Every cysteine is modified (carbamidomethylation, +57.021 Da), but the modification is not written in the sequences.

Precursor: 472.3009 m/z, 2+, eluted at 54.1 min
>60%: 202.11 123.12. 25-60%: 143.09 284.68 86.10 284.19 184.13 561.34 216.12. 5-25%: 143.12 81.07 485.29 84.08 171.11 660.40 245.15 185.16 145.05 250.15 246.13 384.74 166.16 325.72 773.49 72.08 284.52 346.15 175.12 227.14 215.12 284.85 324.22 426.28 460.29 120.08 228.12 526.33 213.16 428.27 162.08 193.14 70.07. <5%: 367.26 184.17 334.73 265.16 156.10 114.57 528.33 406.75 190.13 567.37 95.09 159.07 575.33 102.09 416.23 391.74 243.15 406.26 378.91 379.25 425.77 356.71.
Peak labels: imm(V) 72.08, imm(L/I) 86.10, a2+ 143.12, b2+ 171.11, y1+ 175.12, y4+ 460.29, y5+ 561.34, y6+ 660.40, y7+ 773.49
What it could be:
* GILVTTALR	near certain
PTMs: none
Formula: C42H78N12O12
Theoretical neutral mass: 942.5862 Da
Mass error: +1.1 ppm
Bonds covered: 5 of 8
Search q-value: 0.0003
Protein match: ABC1 atypical kinase-like domain-containing protein (Esi_0018_0015, D7FNF4)
Protein's organism: Ectocarpus siliculosus
Measured neutral mass: 942.587 Da
Order not fixed by the main ion series: G1-I2, T6-L8

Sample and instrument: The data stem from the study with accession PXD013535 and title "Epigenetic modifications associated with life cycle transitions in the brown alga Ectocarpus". Biological source: Ectocarpus siliculosus. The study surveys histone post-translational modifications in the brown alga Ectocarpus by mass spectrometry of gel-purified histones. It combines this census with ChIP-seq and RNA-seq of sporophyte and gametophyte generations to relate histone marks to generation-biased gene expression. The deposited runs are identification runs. Sample conditions: strain: Ec32; material: histones from isolated nuclei; extract: acid-extracted histones, SDS-PAGE gel band, protease digest. Digestion: trypsin. MS instrument: Q Exactive HF-X | fragmentation: HCD.